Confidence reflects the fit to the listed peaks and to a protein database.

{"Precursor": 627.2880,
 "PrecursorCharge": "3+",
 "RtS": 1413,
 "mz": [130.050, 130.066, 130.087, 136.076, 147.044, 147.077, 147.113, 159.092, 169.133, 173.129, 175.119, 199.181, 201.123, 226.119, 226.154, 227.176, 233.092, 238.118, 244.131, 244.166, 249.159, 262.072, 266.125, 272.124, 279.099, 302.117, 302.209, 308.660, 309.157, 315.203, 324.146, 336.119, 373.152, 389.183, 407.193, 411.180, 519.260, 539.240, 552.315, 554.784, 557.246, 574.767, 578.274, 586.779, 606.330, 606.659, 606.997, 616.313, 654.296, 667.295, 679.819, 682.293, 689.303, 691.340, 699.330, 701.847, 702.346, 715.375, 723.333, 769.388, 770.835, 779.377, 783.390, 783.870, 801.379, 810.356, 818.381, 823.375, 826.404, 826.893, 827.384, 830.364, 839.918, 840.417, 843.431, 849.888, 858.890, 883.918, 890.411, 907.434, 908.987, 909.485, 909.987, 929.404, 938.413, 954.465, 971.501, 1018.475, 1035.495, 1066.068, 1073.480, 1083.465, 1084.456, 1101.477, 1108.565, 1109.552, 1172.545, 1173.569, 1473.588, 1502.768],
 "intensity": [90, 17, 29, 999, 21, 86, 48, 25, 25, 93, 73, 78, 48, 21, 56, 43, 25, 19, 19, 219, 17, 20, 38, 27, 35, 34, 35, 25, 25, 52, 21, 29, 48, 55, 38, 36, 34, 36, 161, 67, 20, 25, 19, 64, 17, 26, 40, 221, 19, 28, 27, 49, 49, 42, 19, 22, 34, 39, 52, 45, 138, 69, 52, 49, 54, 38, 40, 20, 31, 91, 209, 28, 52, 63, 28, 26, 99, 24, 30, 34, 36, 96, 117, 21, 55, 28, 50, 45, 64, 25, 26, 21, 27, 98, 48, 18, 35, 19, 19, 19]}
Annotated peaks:
* 147.113 = y1
* 244.166 = y2
* 315.203 = y3
* 519.260 = y5
* 616.313 = y6
* 308.660 = y6^2+
* 779.377 = y7
* 907.434 = y8
* 1035.495 = y9
* 1172.545 = y10
* 586.779 = y10^2+
* 679.819 = y11^2+
* 723.333 = y12^2+
* 801.379 = y14^2+
* 858.890 = y15^2+
* 279.099 = b2
* 336.119 = b3
* 1101.477 = b9
* 130.087 = y1-NH3
* 226.154 = y2-H2O
* 552.315 = y6-CH4SO
* 715.375 = y7-CH4SO
* 843.431 = y8-CH4SO
* 890.411 = y8-NH3
* 971.501 = y9-CH4SO
* 1018.475 = y9-NH3
* 554.784 = y10-CH4SO^2+
* 691.340 = y12-CH4SO^2+
* 826.893 = y15-CH4SO^2+
* 849.888 = y15-H2O^2+
* 262.072 = b2-NH3
* 1083.465 = b9-H2O
* 1084.456 = b9-NH3
* 1073.480 = a9
* 226.119 = GVS-H2O internal
* 244.131 = GVS internal
* 266.125 = HQ internal
* 272.124 = N[+0.9840]GV internal
* 302.117 = PGM[+15.9949] internal
* 324.146 = WH internal
* 373.152 = PGM[+15.9949]A internal
* 389.183 = QYP internal
* 411.180 = SWH internal
* 539.240 = SWHQ internal
* 557.246 = HQQY internal
* 136.076 = Y immonium
* 159.092 = W immonium
Peptide matches:
- YN[+0.9840]GVSWHQQYPGM[+15.9949]APK (confidence 75%)
- YN[+0.9840]GVSWHQQYP[+15.9949]GMAPK (confidence 20%)
The site of the modification is ambiguous.

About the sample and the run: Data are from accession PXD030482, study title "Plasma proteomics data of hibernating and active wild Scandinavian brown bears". The sample was sourced from Ursus arctos arctos. Sample conditions: material: blood plasma (EDTA); extract: 50K MWCO filter permeate. Enzyme: trypsin. The fragmentation method was HCD, and the measurements were made on Q Exactive HF.